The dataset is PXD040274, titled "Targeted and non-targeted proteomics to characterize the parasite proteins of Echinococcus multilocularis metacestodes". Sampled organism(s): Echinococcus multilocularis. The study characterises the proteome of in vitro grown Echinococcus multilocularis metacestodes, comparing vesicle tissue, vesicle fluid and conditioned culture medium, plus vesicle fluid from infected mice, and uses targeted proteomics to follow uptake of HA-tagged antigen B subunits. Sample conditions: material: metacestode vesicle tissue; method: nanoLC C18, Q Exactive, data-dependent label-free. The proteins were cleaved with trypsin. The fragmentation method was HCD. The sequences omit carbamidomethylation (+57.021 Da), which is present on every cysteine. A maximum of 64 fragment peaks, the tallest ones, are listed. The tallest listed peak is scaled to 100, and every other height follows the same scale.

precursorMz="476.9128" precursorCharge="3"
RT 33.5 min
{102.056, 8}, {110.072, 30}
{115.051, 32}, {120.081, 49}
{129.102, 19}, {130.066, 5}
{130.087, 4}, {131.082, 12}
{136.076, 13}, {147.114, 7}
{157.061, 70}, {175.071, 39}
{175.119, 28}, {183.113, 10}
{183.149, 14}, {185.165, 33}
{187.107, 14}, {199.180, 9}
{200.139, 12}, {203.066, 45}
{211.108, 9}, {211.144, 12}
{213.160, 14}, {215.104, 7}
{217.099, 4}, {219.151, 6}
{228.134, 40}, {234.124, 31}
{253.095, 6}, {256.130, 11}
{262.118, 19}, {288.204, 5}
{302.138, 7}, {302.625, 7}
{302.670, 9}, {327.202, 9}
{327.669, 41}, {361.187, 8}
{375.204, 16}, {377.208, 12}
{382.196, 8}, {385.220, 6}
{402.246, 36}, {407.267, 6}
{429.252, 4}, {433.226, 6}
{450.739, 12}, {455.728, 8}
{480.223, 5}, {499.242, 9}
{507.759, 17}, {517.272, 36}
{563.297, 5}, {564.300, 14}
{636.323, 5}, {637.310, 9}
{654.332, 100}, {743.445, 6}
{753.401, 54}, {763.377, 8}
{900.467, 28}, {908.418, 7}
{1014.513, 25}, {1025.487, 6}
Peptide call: SDVLNFVHDNLR
Confidence in the match: 99%
Modified residues: none
Monoisotopic mass: 1427.7157 Da
Mass error: +0.6 ppm
Matched intensity: 71%
Cleavages seen: 10 of 11
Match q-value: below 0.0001
Source protein: Ribosomal protein l4 (EmuJ_000860300, A0A068YFM2)
Order taken from the database: S1-D2
Assignments:
654.332: y5
753.401: y6
120.081: Imm-F
203.066: b2
327.669: y5(2+)
228.134: internal LN
175.071: a2
517.272: y4
402.246: y3
185.165: internal VL-28
234.124: internal NF-28
110.072: Imm-H
900.467: y7
175.119: y1
1014.513: y8
262.118: internal NF
507.759: y8(2+)
375.204: internal LNF
187.107: internal DV-28
564.300: y9(2+)
213.160: internal VL
450.739: y7(2+)
200.139: internal LN-28
377.208: y6(2+)
327.202: internal VLN
637.310: y5-17
499.242: y8-17(2+)
361.187: internal NFV
302.138: b3
215.104: internal DV
253.095: internal HD
385.220: y3-17
636.323: y5-18
288.204: y2
480.223: internal HDNL